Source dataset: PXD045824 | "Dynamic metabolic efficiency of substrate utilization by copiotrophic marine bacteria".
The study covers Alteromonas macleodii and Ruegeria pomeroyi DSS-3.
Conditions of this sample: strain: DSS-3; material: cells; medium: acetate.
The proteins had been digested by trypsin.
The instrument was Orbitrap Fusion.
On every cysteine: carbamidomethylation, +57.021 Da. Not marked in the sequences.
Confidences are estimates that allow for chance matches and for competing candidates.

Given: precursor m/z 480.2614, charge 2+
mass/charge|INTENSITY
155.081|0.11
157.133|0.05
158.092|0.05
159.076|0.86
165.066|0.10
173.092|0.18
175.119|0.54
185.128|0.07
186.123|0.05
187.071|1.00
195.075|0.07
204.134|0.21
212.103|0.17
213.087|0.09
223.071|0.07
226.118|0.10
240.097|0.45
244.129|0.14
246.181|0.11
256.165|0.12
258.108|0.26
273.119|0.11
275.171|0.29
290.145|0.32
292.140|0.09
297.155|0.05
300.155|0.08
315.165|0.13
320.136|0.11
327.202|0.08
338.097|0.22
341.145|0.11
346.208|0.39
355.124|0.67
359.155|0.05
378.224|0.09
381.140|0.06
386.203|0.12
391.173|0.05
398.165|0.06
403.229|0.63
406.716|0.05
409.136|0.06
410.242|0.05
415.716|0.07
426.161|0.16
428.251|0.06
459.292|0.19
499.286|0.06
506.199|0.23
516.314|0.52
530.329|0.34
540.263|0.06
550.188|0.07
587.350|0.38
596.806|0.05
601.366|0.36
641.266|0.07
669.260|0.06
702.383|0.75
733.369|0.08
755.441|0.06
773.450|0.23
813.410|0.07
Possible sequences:
#1 DAATAAIAAGK (0.99)
Modified residues: none | Monoisotopic mass: 958.5084 Da | Error: -0.1 ppm | Explained intensity: 44% | Organism: Ruegeria pomeroyi | Order taken from the database: D1-A2
Peak assignments: 159.076 a2, 186.123 y2-18, 187.071 b2, 204.134 y2, 226.118 internal-AAT-18, 240.097 b3-18, 244.129 internal-AAT, 256.165 internal-AAI, 258.108 b3, 275.171 y3, 315.165 internal-AATA, 327.202 internal-AAIA, 341.145 b4-18, 346.208 y4, 359.155 b4, 378.224 y9-18(2+), 459.292 y5, 530.329 y6, 601.366 y7, 755.441 y9-18, 773.450 y9, 813.410 b10